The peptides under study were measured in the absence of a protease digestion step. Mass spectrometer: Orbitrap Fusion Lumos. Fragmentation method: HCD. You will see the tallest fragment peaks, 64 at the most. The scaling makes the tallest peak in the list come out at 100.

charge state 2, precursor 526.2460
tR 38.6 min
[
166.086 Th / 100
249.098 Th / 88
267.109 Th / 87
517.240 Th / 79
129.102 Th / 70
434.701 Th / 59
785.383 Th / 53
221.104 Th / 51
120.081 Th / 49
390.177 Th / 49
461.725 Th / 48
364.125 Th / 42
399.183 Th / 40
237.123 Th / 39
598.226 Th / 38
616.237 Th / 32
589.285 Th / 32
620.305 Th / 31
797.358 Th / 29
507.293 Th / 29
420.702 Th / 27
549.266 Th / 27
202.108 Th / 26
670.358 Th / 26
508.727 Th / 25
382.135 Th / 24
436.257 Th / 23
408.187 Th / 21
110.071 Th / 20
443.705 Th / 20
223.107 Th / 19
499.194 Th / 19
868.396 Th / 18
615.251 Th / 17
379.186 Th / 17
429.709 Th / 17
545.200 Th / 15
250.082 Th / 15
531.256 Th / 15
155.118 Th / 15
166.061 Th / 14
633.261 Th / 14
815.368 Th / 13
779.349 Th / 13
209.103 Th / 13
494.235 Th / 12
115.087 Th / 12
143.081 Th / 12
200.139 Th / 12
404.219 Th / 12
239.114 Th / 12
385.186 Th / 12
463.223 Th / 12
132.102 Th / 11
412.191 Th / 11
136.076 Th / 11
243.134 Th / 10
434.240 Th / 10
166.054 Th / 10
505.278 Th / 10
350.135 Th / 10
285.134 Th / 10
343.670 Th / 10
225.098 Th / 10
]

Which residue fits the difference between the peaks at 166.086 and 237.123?
The step is 71.037; alanine (A) has residue mass 71.037 and matches it.

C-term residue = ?
That is phenylalanine (F).

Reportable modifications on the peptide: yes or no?
Nope.

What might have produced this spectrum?
EHDYAKAAF
Confidence in the match: 0.99

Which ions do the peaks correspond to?
imm. H = 110.07, int(AA-CO) = 115.09, imm. F = 120.08, imm. Y = 136.08, int(AA) = 143.08, y1 = 166.09, int(AK) = 200.14, y2 = 237.12, a2 = 239.11, b2-H2O = 249.10, b2 = 267.11, int(DYA) = 350.14, b3-H2O = 364.13, b3 = 382.14, b7-H2O 2+ = 399.18, b7 2+ = 408.19, int(YAKA) = 434.24, b8-H2O 2+ = 434.70, y4 = 436.26, b8 2+ = 443.71, y8 2+ = 461.73, y5 = 507.29, precursor-H2O 2+ = 517.24, b4 = 545.20, b5-H2O = 598.23, b5 = 616.24, y6 = 670.36, y7 = 785.38, b7-H2O = 797.36, b7 = 815.37, b8-H2O = 868.40

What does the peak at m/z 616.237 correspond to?
It is b5 at m/z 616.237: the first 5 residues (EHDYA), charge 1+.

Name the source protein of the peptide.
ER membrane protein complex subunit 2 (EMC2, Q15006), residues 168 to 176.